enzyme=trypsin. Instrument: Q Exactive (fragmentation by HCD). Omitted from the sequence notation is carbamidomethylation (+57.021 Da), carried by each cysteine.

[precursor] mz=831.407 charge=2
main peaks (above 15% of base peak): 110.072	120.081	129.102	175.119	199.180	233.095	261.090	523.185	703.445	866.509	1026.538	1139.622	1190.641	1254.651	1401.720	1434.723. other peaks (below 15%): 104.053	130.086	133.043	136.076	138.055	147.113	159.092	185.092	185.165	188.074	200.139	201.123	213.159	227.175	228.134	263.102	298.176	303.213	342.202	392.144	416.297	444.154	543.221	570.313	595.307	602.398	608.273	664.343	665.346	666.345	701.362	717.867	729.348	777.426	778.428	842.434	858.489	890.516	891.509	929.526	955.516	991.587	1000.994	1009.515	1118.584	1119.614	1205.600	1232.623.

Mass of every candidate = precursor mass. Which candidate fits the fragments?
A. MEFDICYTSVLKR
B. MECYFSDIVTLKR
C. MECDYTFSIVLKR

Option A. The b and y ion matches total 14 for A, 6 for B and 6 for C.

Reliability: secure
Annotated peaks:
y1 +R	175.119
y2 +K	303.213
y3 +L	416.297
y5 +SV	602.398
y6 +T	703.445
y7 +Y	866.509
y8 +C	1026.538
y9 +I	1139.622
y9 2+	570.313
y10 +D	1254.651
y11 +F	1401.720
y11 2+	701.362
b2 +ME	261.090
b4 +FD	523.185
y8-NH3	1009.515
a2	233.095
int VL-CO	185.165
int VL	213.159
int FD	263.102
int EFD	392.144
imm M	104.053
imm F	120.081
imm C(cam)	133.043
imm Y	136.076